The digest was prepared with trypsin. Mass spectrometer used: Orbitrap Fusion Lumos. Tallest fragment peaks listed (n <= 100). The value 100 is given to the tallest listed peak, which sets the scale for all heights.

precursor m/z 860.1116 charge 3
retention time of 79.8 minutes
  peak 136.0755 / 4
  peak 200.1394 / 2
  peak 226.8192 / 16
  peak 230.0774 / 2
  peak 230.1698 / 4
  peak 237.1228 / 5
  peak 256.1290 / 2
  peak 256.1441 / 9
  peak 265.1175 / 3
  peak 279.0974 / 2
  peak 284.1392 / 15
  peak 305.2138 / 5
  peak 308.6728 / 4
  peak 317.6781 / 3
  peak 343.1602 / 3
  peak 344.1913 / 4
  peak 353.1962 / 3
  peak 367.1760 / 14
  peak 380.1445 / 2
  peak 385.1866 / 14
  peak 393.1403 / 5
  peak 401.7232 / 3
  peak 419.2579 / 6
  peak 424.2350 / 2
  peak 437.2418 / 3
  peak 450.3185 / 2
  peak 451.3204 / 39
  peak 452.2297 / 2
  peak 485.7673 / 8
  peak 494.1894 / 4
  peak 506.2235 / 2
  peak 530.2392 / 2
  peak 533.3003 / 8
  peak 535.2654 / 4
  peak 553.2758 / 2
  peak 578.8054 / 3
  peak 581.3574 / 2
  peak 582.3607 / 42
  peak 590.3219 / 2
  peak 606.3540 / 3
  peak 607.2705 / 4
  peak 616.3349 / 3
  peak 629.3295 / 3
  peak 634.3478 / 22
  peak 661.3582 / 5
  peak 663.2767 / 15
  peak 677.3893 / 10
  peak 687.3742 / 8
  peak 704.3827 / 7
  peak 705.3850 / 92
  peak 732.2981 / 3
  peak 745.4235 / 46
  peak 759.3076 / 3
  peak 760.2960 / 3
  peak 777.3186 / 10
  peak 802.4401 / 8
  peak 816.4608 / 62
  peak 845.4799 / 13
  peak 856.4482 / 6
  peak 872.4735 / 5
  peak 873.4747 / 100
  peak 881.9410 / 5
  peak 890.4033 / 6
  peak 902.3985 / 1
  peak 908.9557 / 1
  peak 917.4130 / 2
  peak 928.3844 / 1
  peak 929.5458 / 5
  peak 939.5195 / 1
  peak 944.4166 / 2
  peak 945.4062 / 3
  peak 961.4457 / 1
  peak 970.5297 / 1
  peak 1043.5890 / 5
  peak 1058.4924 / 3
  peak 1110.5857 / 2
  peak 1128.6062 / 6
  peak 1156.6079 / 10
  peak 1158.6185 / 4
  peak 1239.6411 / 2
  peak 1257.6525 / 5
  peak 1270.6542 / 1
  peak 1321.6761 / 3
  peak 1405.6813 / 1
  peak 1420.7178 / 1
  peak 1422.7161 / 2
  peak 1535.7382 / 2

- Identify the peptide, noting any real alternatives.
  #1 (+304.21)-NNTAPAPWTYDNIAYMK(+304.21) | almost certain

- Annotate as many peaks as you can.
  451.3204 (y1) | 582.3607 (y2) | 745.4235 (y3) | 816.4608 (y4) | 929.5458 (y5) | 1043.5890 (y6) | 1158.6185 (y7) | 1321.6761 (y8) | 1422.7161 (y9) | 419.2579 (b1) | 533.3003 (b2) | 634.3478 (b3) | 705.3850 (b4) | 802.4401 (b5) | 873.4747 (b6) | 970.5297 (b7) | 1156.6079 (b8) | 1257.6525 (b9) | 1420.7178 (b10) | 1535.7382 (b11) | 616.3349 (b3-18) | 687.3742 (b4-18) | 856.4482 (b6-17) | 1239.6411 (b9-18) | 606.3540 (a3) | 677.3893 (a4) | 845.4799 (a6) | 1128.6062 (a8) | 230.0774 (int(DN)) | 237.1228 (int(TY-28)) | 256.1441 (int(PW-28)) | 265.1175 (int(TY)) | 279.0974 (int(YD)) | 284.1392 (int(PW)) | 343.1602 (int(DNI)) | 367.1760 (int(PWT-18)) | 380.1445 (int(TYD)) | 385.1866 (int(PWT)) | 393.1403 (int(YDN)) | 452.2297 (int(PAPW)) | 494.1894 (int(TYDN)) | 506.2235 (int(YDNI)) | 553.2758 (int(PAPWT)) | 663.2767 (int(PWTYD)) | 777.3186 (int(PWTYDN)) | 136.0755 (Imm-Y) | 305.2138 (cleaved tag)